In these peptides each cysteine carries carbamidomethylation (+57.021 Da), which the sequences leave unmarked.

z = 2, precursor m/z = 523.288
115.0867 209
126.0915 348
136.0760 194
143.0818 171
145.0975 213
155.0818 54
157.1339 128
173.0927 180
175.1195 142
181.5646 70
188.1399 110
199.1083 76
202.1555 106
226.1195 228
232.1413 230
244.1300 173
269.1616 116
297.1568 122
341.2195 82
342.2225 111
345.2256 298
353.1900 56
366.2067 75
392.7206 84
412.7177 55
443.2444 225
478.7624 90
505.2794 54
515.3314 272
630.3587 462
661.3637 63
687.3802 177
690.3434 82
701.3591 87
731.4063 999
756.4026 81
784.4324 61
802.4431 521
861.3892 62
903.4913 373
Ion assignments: 175.1195 -> y1 +R | 232.1413 -> y2 +G | 345.2256 -> y3 +I | 515.3314 -> y4 +K[+42.0106] | 630.3587 -> y5 +D | 731.4063 -> y6 +T | 366.2067 -> y6++ | 802.4431 -> y7 +A | 903.4913 -> y8 +T | 143.0818 -> b2 +AA | 244.1300 -> b3 +T | 784.4324 -> y7-H2O | 392.7206 -> y7-H2O++ | 443.2444 -> y8-H2O++ | 478.7624 -> y9-H2O++ | 226.1195 -> b3-H2O | 297.1568 -> b4-H2O | 115.0867 -> a2 | 145.0975 -> AT-CO internal | 155.0818 -> AT-H2O internal | 173.0927 -> AT internal | 341.2195 -> K[+42.0106]IG internal | 126.0915 -> immonium K(ac)-NH3
Candidate peptides:
1) AATATDK[+42.0106]IGR (0.99)
Modified residues: acetylation on K7
Elemental formula: C43H76N14O16
Monoisotopic mass: 1044.5564 Da
Share of listed intensity explained: 78%
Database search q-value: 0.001
Specificity: one end was not made by the enzyme
Order not shown by the fragments: none

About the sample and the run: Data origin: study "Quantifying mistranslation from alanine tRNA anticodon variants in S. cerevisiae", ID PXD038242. Sample species: Saccharomyces cerevisiae. Experimental condition: material: cells; medium: medium lacking leucine and uracil. Digested with trypsin. MS instrument: Orbitrap Eclipse | fragmentation: HCD.